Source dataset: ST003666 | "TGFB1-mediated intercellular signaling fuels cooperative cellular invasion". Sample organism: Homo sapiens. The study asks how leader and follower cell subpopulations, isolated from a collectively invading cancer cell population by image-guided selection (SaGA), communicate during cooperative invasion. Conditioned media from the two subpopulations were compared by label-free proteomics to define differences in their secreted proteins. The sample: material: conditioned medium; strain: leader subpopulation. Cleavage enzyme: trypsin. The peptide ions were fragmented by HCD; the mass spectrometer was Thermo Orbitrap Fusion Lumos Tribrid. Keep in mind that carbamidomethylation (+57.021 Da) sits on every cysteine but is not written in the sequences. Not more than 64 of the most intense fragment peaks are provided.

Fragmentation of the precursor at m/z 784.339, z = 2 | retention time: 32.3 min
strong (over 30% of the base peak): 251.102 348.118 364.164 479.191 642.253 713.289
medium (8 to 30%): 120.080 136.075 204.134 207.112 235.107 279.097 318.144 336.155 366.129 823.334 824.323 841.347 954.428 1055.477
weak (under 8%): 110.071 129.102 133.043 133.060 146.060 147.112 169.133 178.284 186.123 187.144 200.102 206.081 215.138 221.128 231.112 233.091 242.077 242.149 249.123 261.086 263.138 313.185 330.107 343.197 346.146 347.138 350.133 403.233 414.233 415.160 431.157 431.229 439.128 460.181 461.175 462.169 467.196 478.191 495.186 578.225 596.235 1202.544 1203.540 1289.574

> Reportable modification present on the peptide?
None to report.

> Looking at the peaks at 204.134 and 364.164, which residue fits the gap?
The observed gap, 160.030, agrees with the residue mass of cysteine (C) with carbamidomethylation, 160.031.

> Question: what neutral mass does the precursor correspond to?
Take the m/z, subtract 1.00728, multiply what remains by 2, and you get 1566.663 Da.

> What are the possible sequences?
DYSFTIQAYDCGK, 0.99

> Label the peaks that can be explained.
120.080 is imm F, 129.102 is y1-H2O, 133.043 is imm C(cam), 136.075 is imm Y, 147.112 is y1, 186.123 is y2-H2O, 187.144 is TI-CO internal, 200.102 is QA internal, 204.134 is y2, 207.112 is SF-CO internal, 215.138 is TI internal, 221.128 is FT-CO internal, 231.112 is FT-H2O internal, 235.107 is SF internal, 242.149 is IQ internal, 249.123 is FT internal, 251.102 is a2, 261.086 is b2-H2O, 279.097 is b2, 313.185 is IQA internal, 318.144 is SFT-H2O internal, 336.155 is SFT internal, 343.197 is TIQ internal, 347.138 is y3-NH3, 348.118 is b3-H2O, 350.133 is AYD internal, 364.164 is y3, 366.129 is b3, 414.233 is TIQA internal, 439.128 is YDC internal, 461.175 is y4-H2O, 478.191 is QAYD internal, 479.191 is y4, 495.186 is b4-H2O, 596.235 is b5-H2O, 642.253 is y5, 713.289 is y6, 823.334 is y7-H2O, 824.323 is y7-NH3, 841.347 is y7, 954.428 is y8, 1055.477 is y9, 1202.544 is y10, 1203.540 is y10 M+1, 1289.574 is y11